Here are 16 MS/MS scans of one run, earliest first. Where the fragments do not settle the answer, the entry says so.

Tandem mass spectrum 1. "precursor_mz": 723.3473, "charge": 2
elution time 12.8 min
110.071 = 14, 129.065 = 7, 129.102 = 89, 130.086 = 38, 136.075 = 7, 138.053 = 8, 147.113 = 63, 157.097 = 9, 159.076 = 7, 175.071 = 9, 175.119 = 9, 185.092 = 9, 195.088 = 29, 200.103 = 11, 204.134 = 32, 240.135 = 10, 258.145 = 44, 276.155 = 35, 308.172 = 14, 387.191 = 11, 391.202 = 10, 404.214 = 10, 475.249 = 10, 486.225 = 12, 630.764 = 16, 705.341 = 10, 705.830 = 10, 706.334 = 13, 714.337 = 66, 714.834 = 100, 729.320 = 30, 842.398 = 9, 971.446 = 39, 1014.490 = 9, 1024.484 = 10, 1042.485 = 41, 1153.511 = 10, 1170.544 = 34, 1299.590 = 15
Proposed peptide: (+57.02)-QREEEIEAQEK
Confidence: low
Also possible: QREEE(+57.02)IEAQEK - very low; QREE(+57.02)EIEAQEK - very low; QRE(+57.02)EEIEAQEK - very low
Annotated peaks (first sequence): 714.834 -> precursor-NH3(2+), 129.102 -> y1-H2O, 714.337 -> precursor-H2O(2+), 147.113 -> y1, 258.145 -> y2-H2O, 1042.485 -> b8, 971.446 -> b7, 130.086 -> y1-NH3, 276.155 -> y2, 1170.544 -> b9, 729.320 -> b5, 1299.590 -> b10, 486.225 -> b7(2+), 200.103 -> int(AQ), 387.191 -> y3-NH3, 404.214 -> y3, 1153.511 -> b9-NH3, 475.249 -> y4, 1024.484 -> b8-H2O, 1014.490 -> a8, 842.398 -> b6

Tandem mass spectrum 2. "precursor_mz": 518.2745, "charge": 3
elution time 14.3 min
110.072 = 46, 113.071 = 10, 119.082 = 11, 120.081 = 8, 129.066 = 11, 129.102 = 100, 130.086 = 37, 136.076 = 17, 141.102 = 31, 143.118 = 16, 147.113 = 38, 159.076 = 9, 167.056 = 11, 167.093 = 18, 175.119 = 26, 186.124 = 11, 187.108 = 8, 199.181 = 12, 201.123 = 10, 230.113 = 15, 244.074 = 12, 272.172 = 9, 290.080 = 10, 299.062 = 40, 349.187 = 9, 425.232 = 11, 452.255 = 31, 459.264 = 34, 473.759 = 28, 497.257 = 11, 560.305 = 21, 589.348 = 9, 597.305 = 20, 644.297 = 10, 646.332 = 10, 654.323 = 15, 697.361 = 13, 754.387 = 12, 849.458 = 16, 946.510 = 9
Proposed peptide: unassigned

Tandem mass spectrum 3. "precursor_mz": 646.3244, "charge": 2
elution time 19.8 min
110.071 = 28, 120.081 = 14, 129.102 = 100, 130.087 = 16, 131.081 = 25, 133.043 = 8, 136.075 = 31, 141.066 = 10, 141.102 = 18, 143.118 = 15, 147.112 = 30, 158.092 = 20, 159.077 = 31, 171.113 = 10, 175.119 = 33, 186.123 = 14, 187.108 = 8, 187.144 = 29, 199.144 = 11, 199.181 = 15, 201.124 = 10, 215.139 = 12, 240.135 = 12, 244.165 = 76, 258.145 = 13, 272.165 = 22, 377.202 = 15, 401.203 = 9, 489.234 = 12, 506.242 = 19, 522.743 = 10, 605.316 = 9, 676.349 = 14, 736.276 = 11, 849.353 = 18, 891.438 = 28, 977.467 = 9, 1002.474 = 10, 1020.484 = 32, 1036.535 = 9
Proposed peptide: (+57.02)-TLESQAVETEK
Confidence: high
Molecular formula: C53H90N14O23 | Error: +3.0 ppm | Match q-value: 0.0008 | Protein's organism: Homo sapiens
Annotated peaks: 129.102 -> y1-H2O, 244.165 -> a2, 1020.484 -> y9, 159.077 -> b1, 147.112 -> y1, 891.438 -> y8, 131.081 -> a1, 272.165 -> b2, 506.242 -> y4, 130.087 -> y1-NH3, 377.202 -> y3, 143.118 -> int(AV-CO), 676.349 -> y6, 258.145 -> y2-H2O, 1002.474 -> y9-H2O, 171.113 -> int(AV), 605.316 -> y5, 401.203 -> b3

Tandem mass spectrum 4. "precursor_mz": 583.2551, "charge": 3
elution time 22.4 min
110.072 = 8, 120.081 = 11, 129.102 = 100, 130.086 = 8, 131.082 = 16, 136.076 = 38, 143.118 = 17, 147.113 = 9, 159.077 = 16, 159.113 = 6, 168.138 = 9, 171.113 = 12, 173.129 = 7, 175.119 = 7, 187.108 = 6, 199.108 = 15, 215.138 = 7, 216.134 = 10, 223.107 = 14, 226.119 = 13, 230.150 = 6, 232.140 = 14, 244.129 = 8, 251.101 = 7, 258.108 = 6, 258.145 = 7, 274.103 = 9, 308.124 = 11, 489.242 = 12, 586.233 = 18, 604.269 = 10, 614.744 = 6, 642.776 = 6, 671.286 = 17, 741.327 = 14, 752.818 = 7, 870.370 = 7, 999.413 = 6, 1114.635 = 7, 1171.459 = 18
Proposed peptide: (+57.02)-VSYGIGDEEHDQEGR
Confidence: moderate
Annotated peaks: 129.102 -> a1, 136.076 -> Imm-Y, 586.233 -> y10(2+), 1171.459 -> y10, 143.118 -> int(GI-CO), 671.286 -> y12(2+), 741.327 -> y6, 223.107 -> int(SY-CO), 232.140 -> y2, 226.119 -> b2-H2O, 171.113 -> int(GI), 489.242 -> y4, 308.124 -> int(SYG), 604.269 -> y5, 216.134 -> a2, 244.129 -> b2, 110.072 -> Imm-H, 251.101 -> int(SY), 870.370 -> y7, 752.818 -> y13(2+), 175.119 -> y1, 642.776 -> y11(2+), 258.108 -> int(QE), 999.413 -> y8

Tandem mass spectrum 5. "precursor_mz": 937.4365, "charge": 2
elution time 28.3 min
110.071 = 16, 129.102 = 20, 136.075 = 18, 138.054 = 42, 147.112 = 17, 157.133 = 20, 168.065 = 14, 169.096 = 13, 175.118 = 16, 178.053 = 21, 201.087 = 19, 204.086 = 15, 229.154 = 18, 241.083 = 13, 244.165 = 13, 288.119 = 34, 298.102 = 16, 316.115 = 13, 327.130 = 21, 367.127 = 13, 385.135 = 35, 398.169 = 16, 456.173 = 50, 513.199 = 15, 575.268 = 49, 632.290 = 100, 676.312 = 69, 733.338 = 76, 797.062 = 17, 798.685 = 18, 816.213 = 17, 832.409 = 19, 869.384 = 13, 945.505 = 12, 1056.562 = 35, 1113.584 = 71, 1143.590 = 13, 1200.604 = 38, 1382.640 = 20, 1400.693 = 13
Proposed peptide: EESGAAESPALVTPD(+57.02)SEK
Confidence: very low
Also possible: EESGAAESPALVTPDSE(+57.02)K - very low
Annotated peaks (first sequence): 632.290 -> y5, 733.338 -> y6, 1113.584 -> y10, 456.173 -> b5-H2O, 1200.604 -> y11, 385.135 -> b4-H2O, 288.119 -> int(AES), 129.102 -> y1-H2O, 201.087 -> int(AE), 832.409 -> y7, 147.112 -> y1, 1400.693 -> y13, 241.083 -> b2-H2O, 169.096 -> int(PA), 945.505 -> y8

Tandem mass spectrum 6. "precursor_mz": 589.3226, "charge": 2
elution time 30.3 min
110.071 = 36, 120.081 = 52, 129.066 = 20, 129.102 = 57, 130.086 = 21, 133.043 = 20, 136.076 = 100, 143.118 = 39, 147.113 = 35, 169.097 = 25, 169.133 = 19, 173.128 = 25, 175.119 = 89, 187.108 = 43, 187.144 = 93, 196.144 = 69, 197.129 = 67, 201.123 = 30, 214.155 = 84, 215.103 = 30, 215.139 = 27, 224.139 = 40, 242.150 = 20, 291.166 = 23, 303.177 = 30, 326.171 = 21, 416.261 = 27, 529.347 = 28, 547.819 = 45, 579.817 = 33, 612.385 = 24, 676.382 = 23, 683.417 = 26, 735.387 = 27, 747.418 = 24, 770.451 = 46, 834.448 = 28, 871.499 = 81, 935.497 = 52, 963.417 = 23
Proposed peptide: QLTSAM(+15.99)LLQR isolated at M+1
Confidence: very high
Molecular formula: C49H89N15O16S | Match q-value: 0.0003 | Protein's organism: Homo sapiens
Annotated peaks: 175.119 -> y1, 214.155 -> a2, 871.499 -> y8-CH4SO, 935.497 -> y8, 770.451 -> y7-CH4SO, 224.139 -> b2-H2O, 579.817 -> precursor-H2O(2+), 303.177 -> y2, 529.347 -> y4, 834.448 -> y7, 416.261 -> y3, 683.417 -> y6-CH4SO, 747.418 -> y6, 612.385 -> y5-CH4SO, 676.382 -> y5, 326.171 -> b3-NH3, 242.150 -> b2

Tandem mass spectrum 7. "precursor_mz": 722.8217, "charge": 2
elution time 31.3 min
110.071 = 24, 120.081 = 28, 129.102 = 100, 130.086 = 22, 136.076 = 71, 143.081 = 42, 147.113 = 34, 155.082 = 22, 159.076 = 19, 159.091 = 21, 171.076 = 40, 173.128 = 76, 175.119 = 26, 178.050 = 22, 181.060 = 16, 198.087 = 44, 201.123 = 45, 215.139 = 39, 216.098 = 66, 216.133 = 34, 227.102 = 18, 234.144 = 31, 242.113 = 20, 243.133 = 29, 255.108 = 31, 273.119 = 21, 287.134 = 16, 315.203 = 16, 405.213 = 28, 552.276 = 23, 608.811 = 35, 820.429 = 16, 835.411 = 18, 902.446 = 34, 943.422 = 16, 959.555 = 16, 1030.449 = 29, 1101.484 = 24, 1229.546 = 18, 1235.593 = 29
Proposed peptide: (+57.02)-GTGAASFDEFGNSK
Confidence: moderate
Annotated peaks: 129.102 -> y1-H2O, 216.098 -> b2, 198.087 -> b2-H2O, 216.133 -> y2-H2O, 147.113 -> y1, 255.108 -> b3-H2O, 234.144 -> y2, 1030.449 -> y9, 120.081 -> Imm-F, 405.213 -> y4, 1101.484 -> y10, 552.276 -> y5, 130.086 -> y1-NH3, 273.119 -> b3, 1229.546 -> y12, 943.422 -> y8, 287.134 -> int(GAAS)

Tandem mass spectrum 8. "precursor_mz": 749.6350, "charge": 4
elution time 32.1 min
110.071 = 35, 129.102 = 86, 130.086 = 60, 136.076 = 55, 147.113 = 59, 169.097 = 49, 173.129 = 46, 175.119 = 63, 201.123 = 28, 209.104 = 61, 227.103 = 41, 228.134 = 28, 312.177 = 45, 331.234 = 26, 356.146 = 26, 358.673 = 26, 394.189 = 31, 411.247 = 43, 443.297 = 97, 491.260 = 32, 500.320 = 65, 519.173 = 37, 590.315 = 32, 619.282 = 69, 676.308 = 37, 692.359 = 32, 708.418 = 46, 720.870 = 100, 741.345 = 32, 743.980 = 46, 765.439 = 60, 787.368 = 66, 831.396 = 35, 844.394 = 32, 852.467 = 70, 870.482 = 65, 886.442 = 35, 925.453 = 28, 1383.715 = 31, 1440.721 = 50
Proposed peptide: HAPSPEPAVQGTGVAGVPEESGD(+57.02)AAAIPAKK
Confidence: very low
Also possible: HAPSPEPAVQGTGVAGVPEESGDAAAIPAK(+57.02)K - very low; HAPSPEPAVQGTGVAGVPE(+57.02)ESGDAAAIPAKK - very low; HAPSPEPAVQGTGVAGVPEE(+57.02)SGDAAAIPAKK - very low
Annotated peaks (first sequence): 720.870 -> y14(2+), 443.297 -> y4, 129.102 -> y1-H2O, 619.282 -> b6, 787.368 -> b8, 209.104 -> b2, 130.086 -> y1-NH3, 147.113 -> y1, 1440.721 -> y14, 110.071 -> Imm-H, 886.442 -> b9, 394.189 -> b8(2+), 228.134 -> int(GVA), 358.673 -> b7(2+), 356.146 -> int(PEE)

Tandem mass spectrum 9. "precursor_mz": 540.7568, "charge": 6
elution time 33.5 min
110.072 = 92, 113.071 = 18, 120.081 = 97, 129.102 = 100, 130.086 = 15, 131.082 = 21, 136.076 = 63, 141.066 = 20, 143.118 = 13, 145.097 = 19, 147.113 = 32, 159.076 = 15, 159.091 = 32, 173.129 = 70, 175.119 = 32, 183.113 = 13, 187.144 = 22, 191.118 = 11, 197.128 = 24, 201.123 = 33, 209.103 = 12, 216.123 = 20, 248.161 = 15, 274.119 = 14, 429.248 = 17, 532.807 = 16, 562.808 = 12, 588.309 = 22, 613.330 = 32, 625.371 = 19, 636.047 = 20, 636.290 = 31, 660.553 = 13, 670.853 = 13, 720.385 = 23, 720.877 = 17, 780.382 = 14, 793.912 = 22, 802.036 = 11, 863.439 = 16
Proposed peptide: GTQSLNPHNDYC(+57.02)QHFVDTGHRPQNFIR isolated at M+1
Confidence: moderate
Annotated peaks: 120.081 -> Imm-F, 110.072 -> Imm-H, 173.129 -> int(SL-CO), 136.076 -> Imm-Y, 201.123 -> int(SL), 175.119 -> y1, 613.330 -> y10(2+), 720.385 -> y12(2+), 793.912 -> y13(2+), 131.082 -> a2, 141.066 -> b2-H2O, 159.076 -> b2, 183.113 -> int(SL-H2O), 670.853 -> y11(2+), 562.808 -> y9(2+), 802.036 -> y19(3+)

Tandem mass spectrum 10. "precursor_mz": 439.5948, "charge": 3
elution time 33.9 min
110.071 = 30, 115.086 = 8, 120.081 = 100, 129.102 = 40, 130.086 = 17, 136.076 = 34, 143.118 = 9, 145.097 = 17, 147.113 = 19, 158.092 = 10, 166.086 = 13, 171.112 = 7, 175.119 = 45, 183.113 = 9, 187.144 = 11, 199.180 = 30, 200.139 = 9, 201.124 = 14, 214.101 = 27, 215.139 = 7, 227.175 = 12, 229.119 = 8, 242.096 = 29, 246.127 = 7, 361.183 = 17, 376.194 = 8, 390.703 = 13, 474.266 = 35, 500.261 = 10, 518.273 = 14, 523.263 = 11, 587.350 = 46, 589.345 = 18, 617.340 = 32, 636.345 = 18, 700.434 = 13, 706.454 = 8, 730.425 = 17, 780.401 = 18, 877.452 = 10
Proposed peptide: RPYTVILIE(+57.02)R
Confidence: high
Molecular formula: C60H101N17O16 | Error: +1.0 ppm | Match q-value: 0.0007 | Protein's organism: Homo sapiens
Annotated peaks: 587.350 -> y4, 175.119 -> y1, 474.266 -> y3, 136.076 -> Imm-Y, 617.340 -> b5, 589.345 -> a5, 730.425 -> b6, 361.183 -> y2, 518.273 -> b4, 700.434 -> y5, 158.092 -> y1-NH3, 500.261 -> b4-H2O

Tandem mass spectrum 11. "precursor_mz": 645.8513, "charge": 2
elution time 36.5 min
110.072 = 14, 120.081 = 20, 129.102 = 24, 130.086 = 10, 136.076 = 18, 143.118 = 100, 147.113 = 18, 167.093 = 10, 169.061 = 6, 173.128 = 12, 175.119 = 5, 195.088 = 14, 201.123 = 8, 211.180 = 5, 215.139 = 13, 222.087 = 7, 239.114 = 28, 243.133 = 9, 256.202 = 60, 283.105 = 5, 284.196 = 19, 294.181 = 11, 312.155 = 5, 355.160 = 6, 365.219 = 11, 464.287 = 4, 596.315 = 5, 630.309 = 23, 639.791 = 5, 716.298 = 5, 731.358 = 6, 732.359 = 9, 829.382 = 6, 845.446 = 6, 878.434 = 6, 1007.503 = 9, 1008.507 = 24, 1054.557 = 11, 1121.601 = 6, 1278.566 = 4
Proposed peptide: (+57.02)-ILYLTPEQEK
Confidence: very low
Annotated peaks: 143.118 -> a1, 256.202 -> a2, 129.102 -> y1-H2O, 630.309 -> y5, 284.196 -> b2, 136.076 -> Imm-Y, 147.113 -> y1, 215.139 -> int(LT), 130.086 -> y1-NH3, 1007.503 -> y8, 731.358 -> y6, 355.160 -> int(PEQ)

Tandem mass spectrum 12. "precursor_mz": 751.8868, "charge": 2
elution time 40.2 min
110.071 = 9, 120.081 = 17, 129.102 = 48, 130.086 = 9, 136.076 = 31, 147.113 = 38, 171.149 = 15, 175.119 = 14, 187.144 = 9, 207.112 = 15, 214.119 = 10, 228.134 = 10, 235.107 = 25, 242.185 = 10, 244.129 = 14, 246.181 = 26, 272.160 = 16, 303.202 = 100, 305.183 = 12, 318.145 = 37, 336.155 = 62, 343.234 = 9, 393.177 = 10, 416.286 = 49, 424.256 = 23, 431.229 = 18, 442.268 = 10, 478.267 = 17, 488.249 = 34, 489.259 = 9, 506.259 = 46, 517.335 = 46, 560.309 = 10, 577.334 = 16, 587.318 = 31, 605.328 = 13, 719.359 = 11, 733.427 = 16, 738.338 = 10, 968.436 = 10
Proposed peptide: SFTNFSQLYAPVK isolated at M+1
Confidence: moderate
Annotated peaks: 336.155 -> b3, 129.102 -> y1-H2O, 147.113 -> y1, 318.145 -> b3-H2O, 136.076 -> Imm-Y, 246.181 -> y2, 235.107 -> b2, 431.229 -> int(YAPV), 120.081 -> Imm-F, 577.334 -> y5, 207.112 -> a2, 560.309 -> y5-NH3, 343.234 -> y3, 130.086 -> y1-NH3

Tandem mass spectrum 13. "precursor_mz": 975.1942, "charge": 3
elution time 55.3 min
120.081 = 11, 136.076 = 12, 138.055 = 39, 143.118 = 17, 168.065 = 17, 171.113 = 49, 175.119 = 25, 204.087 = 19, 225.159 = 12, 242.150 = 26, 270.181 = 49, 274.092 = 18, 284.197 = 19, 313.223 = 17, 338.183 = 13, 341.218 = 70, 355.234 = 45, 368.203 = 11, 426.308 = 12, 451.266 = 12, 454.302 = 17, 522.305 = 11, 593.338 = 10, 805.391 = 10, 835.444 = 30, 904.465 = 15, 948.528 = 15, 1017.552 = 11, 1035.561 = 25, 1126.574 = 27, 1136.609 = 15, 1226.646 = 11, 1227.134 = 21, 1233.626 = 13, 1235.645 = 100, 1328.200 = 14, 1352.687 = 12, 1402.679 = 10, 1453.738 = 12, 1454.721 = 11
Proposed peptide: VAVAIPNRPPD(+57.02)AVLTDTTSLNQAALYR
Confidence: moderate
Annotated peaks: 1235.645 -> y22(2+), 341.218 -> b4, 270.181 -> b3, 171.113 -> b2, 355.234 -> int(AVAI), 835.444 -> y7, 242.150 -> int(AVA), 175.119 -> y1, 1035.561 -> y9, 1227.134 -> y22-NH3(2+), 284.197 -> int(VAI), 454.302 -> b5, 313.223 -> a4, 143.118 -> a2, 1136.609 -> y10, 948.528 -> y8, 338.183 -> y2, 1352.687 -> y12, 426.308 -> a5, 451.266 -> y3, 1453.738 -> y13, 136.076 -> Imm-Y, 522.305 -> y4, 1017.552 -> y9-H2O, 368.203 -> int(PNR), 1226.646 -> y22-H2O(2+), 593.338 -> y5

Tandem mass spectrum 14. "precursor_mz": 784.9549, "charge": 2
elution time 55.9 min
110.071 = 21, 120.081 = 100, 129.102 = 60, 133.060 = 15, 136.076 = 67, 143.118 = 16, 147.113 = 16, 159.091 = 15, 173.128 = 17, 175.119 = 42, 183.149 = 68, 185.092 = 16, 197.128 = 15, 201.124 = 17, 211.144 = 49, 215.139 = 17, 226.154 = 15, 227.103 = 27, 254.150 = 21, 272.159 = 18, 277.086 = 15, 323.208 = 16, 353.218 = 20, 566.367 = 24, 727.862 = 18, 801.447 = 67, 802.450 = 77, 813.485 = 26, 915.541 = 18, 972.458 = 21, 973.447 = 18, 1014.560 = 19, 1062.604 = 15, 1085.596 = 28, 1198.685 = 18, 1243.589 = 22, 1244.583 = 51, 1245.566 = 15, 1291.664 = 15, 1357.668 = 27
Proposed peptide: KTPPVRSTAPASLSR isolated at M+1
Confidence: low
Annotated peaks: 802.450 -> y8, 175.119 -> y1

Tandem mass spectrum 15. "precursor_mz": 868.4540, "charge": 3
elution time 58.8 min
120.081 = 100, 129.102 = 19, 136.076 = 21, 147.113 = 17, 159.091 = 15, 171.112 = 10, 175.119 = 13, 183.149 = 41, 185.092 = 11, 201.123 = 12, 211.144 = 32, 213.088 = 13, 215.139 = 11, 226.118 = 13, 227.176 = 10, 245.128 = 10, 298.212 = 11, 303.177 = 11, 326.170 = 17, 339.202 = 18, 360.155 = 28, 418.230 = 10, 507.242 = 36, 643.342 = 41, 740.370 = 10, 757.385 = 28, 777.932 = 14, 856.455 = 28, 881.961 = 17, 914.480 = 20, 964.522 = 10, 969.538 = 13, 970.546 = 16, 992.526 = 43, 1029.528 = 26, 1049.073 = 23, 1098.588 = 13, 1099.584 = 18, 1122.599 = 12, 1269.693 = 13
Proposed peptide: no confident match

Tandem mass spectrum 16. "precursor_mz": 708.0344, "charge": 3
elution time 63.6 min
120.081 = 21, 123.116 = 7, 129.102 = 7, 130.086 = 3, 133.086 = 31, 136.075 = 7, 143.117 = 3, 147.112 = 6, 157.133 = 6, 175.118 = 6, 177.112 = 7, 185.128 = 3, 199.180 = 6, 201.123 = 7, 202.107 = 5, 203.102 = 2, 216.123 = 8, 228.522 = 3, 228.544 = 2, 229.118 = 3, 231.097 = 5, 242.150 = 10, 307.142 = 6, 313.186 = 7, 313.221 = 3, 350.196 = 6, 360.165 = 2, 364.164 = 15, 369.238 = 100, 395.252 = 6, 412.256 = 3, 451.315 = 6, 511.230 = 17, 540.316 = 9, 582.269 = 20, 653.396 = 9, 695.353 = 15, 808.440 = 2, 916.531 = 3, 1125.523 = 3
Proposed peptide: AGIVQAIITEDSDLLAFGC(+57.02)K isolated at M+1
Confidence: very high
Molecular formula: C93H153N23O31S | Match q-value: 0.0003 | Protein's organism: Homo sapiens
Annotated peaks: 120.081 -> Imm-F, 582.269 -> y5, 511.230 -> y4, 695.353 -> y6, 364.164 -> y3, 242.150 -> b3, 653.396 -> b7, 540.316 -> b6, 129.102 -> y1-H2O, 313.186 -> int(QAI), 307.142 -> y2, 147.112 -> y1, 412.256 -> int(IVQA), 130.086 -> y1-NH3, 1125.523 -> y10, 808.440 -> y7

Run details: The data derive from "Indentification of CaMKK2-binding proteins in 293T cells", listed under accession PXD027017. This one is from Homo sapiens. Sample conditions: strain: HEK293T; material: cells; genotype: Flag empty vector; treatment: pull-down control (Flag empty vector); extract: anti-Flag immunoprecipitate. Protein cleavage by trypsin. The instrument in this experiment was Q Exactive; ions were fragmented by HCD.